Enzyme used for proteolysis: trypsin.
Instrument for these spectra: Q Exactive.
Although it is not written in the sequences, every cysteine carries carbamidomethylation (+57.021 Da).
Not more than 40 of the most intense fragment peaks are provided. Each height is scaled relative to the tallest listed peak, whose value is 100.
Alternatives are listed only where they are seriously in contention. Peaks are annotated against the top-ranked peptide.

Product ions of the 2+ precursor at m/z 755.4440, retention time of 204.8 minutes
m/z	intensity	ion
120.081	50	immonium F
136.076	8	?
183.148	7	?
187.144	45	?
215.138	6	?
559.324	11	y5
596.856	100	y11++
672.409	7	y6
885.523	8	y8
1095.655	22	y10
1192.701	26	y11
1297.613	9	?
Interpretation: GIFPPINVLPSLSR, probability 0.90
Modified residues: none
Molecular formula: C71H116N18O18
Calculated mass: 1508.8715 Da
Precursor error: +1.3 ppm
Cleavages seen: 5 of 13
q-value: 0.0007